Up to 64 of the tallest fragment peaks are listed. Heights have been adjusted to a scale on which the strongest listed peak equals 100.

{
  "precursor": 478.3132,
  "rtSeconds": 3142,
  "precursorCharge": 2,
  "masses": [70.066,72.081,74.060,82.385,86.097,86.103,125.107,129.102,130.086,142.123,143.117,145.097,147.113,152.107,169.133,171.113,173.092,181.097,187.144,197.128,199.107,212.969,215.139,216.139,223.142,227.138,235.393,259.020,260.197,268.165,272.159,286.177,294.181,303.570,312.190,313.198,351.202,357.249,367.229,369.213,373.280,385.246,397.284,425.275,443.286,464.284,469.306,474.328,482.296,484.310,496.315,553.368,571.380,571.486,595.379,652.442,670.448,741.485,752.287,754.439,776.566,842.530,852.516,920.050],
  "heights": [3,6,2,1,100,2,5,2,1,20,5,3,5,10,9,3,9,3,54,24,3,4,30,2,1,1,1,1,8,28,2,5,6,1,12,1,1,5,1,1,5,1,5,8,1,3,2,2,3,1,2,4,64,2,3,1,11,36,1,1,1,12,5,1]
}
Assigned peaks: 147.113 y1; 260.197 y2; 373.280 y3; 474.328 y4; 571.380 y5; 670.448 y6; 741.485 y7; 842.530 y8; 215.139 b2; 286.177 b3; 385.246 b4; 482.296 b5; 129.102 y1-H2O; 130.086 y1-NH3; 553.368 y5-H2O; 652.442 y6-H2O; 197.128 b2-H2O; 268.165 b3-H2O; 367.229 b4-H2O; 464.284 b5-H2O; 187.144 a2; 357.249 a4; 469.306 p-H2O^2+; 143.117 internal AV-CO; 145.097 internal TA-CO; 171.113 internal AV; 173.092 internal TA; 181.097 internal PT-H2O; 199.107 internal PT; 272.159 internal TAV; 294.181 internal PTL-H2O; 312.190 internal PTL; 369.213 internal TAVP; 425.275 internal PTLL; 70.066 imm(P); 72.081 imm(V); 74.060 imm(T); 86.097 imm(L/I)
Candidates, best first:
1. LTAVPTLLK | 0.99
Chemical formula: C45H82N10O12
Error: +0.5 ppm
Bond coverage: 8 of 8
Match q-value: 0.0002
Order not shown by the fragments: none

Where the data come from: Taxon: Bos taurus. Recorded for this sample: strain: German Holstein; material: kidney cortex and medulla; medium: total mixed ration, 15% crude protein. Enzyme: trypsin. The data come from Q Exactive HF.